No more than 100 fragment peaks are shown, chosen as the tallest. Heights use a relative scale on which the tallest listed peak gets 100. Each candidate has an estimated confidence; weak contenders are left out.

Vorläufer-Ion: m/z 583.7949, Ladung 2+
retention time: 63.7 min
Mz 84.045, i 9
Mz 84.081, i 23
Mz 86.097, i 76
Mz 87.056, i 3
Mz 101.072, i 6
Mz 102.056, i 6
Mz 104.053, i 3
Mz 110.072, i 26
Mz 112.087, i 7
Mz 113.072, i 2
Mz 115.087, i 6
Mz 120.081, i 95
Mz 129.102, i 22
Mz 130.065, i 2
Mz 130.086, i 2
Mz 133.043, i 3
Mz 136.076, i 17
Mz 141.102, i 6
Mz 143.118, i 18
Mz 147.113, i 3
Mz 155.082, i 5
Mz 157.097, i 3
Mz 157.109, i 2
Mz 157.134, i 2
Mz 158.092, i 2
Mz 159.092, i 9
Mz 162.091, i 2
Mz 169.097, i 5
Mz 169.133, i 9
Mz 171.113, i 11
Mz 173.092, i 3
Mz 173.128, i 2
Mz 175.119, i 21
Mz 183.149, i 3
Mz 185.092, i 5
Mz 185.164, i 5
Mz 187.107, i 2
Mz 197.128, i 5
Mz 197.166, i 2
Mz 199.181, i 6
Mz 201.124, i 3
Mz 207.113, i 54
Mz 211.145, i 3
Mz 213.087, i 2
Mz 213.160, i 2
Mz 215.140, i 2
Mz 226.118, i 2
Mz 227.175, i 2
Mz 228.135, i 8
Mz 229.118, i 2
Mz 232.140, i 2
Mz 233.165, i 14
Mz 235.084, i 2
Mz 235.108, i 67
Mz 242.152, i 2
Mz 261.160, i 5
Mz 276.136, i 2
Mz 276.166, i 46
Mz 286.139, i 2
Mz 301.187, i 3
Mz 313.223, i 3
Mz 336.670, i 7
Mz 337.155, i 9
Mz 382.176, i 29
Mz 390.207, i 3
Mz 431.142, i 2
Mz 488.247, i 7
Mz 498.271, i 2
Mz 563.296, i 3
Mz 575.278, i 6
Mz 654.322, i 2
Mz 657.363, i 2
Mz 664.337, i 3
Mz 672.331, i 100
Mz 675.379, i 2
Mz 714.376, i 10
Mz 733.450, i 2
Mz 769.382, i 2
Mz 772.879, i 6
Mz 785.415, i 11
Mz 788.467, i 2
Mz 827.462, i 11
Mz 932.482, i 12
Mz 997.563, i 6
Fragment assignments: [(175.119, "y(1)"), (276.166, "y(2)"), (488.247, "y(4)"), (575.278, "y(5)"), (672.331, "y(6)"), (336.670, "y(6)++"), (785.415, "y(7)"), (932.482, "y(8)"), (235.108, "b(2)"), (382.176, "b(3)"), (157.109, "y(1)-H2O"), (158.092, "y(1)-NH3"), (654.322, "y(6)-H2O"), (207.113, "a(2)"), (157.097, "int. PS-CO"), (183.149, "int. LP-CO"), (185.092, "int. PS"), (211.145, "int. LP"), (213.087, "int. PD"), (233.165, "int. FL-CO"), (261.160, "int. FL"), (86.097, "imm. L/I"), (112.087, "imm. R-NH3"), (120.081, "imm. F")]
Assignment: SFFLPSPDTR (99%)
Modified residues: none | Calculated mass: 1165.5768 Da | Precursor error: -1.3 ppm | Explained intensity: 64% | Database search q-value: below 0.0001 | Source protein: Glutamine-dependent NAD(+) synthetase (nadE, Q1CXA5) | Location: 310-319 | Taxon: Myxococcus xanthus

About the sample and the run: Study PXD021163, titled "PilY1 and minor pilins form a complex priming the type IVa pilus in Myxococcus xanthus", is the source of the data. In terms of species, the sample is from Myxococcus xanthus DK 1622. Sample conditions: strain: DK1622 derivative. The protease used was trypsin. Acquisition instrument: Q Exactive.